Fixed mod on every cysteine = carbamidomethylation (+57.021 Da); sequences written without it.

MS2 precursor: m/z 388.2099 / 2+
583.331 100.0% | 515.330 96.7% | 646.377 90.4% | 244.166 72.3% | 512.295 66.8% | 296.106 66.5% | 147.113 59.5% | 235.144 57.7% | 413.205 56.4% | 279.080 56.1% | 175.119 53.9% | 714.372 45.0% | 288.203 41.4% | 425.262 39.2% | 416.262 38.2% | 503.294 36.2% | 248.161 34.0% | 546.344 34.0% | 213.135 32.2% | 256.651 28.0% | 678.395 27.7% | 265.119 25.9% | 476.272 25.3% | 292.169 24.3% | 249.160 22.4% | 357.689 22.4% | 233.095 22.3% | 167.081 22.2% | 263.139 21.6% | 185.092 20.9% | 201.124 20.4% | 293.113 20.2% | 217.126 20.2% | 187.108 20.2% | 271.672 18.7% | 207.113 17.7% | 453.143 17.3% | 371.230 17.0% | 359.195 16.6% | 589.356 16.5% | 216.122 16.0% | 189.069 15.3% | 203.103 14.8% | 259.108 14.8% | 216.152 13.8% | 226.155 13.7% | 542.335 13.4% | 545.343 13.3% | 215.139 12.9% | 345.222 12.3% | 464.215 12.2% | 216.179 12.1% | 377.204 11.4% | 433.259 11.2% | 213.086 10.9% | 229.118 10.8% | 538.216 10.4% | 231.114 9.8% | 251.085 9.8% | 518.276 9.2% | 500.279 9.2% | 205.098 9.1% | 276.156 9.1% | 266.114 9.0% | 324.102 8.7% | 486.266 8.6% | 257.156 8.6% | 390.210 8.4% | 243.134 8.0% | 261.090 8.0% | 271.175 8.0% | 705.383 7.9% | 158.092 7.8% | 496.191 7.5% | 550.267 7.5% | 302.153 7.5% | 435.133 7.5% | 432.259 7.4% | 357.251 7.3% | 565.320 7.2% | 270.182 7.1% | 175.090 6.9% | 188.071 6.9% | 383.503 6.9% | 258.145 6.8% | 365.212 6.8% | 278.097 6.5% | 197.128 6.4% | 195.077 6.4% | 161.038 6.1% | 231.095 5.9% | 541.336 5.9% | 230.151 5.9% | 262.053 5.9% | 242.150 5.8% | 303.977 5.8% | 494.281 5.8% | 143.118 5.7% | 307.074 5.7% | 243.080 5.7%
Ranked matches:
* EVMGALR [strong, 90%]
Mods: none | Monoisotopic mass: 774.4058 Da | Mass error: -0.7 ppm | Cleavages seen: 5 of 6 | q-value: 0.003 | Observed mass: 774.405 Da
Assignments: 646.377 [y6+], 175.119 [y1+], 288.203 [y2+], 416.262 [y4+], 201.124 [a2+], 229.118 [b2+], 271.175 [y2-NH3+], 158.092 [y1-NH3+]

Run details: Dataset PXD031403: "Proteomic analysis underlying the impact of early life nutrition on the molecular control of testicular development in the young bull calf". The sample was obtained from Bos taurus. The sample: material: testes parenchyma. The proteins were cleaved with trypsin. Instrument: Q Exactive (fragmentation by HCD).